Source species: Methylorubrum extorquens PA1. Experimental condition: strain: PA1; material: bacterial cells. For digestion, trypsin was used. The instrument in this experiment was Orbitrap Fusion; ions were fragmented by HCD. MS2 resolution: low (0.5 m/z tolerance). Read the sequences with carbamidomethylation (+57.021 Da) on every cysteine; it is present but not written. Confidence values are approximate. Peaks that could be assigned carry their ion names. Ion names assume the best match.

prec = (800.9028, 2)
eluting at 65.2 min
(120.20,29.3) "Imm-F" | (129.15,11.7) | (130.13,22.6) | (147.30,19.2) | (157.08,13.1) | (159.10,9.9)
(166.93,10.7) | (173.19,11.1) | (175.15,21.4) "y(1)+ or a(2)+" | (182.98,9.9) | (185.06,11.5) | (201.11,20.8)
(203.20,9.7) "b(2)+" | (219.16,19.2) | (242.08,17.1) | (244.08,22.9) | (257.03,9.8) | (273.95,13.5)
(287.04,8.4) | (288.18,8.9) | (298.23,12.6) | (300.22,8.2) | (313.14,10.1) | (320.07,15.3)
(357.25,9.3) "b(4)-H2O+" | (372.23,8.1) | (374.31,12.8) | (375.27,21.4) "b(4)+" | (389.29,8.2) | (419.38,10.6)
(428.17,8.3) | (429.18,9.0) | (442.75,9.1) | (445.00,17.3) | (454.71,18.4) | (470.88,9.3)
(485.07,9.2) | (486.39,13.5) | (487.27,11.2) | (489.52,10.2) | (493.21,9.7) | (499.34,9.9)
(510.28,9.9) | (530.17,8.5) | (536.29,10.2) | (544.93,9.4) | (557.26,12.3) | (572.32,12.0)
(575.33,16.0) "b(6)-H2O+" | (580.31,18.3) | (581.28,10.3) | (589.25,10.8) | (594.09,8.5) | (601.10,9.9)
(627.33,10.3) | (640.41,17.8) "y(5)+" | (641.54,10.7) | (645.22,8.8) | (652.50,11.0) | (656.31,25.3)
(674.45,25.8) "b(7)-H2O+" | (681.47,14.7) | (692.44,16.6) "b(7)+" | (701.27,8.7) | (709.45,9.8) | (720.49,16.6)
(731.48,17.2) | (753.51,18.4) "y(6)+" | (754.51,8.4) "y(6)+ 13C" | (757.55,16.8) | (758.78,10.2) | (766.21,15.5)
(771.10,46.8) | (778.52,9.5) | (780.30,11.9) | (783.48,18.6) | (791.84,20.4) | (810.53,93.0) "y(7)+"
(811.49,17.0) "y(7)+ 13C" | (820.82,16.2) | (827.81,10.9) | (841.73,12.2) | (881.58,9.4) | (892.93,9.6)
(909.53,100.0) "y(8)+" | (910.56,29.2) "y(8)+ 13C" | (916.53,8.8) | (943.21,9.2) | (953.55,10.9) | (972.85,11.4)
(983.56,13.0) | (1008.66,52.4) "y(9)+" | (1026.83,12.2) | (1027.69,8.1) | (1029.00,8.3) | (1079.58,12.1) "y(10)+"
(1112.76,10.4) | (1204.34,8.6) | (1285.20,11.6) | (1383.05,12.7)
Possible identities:
- TTGDFAVVGLNTSYR, probability 99%
Bond coverage: 8 of 14
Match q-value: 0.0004
Precursor neutral mass: 1599.791 Da